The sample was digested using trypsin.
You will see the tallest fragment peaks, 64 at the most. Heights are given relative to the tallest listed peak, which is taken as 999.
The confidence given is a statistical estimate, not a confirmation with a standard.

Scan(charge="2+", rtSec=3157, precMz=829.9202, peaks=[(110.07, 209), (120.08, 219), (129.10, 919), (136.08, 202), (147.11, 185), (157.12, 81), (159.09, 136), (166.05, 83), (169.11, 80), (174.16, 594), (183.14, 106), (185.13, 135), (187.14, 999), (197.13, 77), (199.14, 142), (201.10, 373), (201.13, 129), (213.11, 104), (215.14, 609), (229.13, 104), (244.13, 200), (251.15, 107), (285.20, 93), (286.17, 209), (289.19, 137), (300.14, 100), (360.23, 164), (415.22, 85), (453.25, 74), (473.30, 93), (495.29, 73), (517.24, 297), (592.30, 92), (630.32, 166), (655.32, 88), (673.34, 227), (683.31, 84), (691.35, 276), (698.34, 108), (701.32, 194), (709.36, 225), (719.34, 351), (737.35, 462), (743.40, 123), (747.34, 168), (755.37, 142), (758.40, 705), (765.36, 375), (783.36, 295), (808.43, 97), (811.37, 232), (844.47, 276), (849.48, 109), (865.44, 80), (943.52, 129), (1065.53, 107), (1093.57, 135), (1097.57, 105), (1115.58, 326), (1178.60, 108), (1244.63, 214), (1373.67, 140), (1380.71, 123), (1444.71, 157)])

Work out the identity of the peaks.
166.05	y1 +M(ox)
517.24	y4 +HLT
630.32	y5 +L
743.40	y6 +L
844.47	y7 +T
943.52	y8 +V
1115.58	y10 +GD
1244.63	y11 +E
1373.67	y12 +E
1444.71	y13 +A
215.14	b2 +TL
286.17	b3 +A
415.22	b4 +E
453.25	y4-CH4SO
1097.57	y10-H2O
1380.71	y13-CH4SO
197.13	b2-H2O
110.07	Imm-H

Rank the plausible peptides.
- TLAEEGDVTLLHLTM(ox): 98%

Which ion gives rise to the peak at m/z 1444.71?
The ion observed at m/z 1444.71 is y13. It represents the last 13 residues (AEEGDVTLLHLTM), charge 1+.

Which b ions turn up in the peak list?
b2, b3 and b4.

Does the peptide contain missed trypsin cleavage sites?
The peptide contains none.

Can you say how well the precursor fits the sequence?
Calculated m/z: 829.9189; error: +1.5 ppm.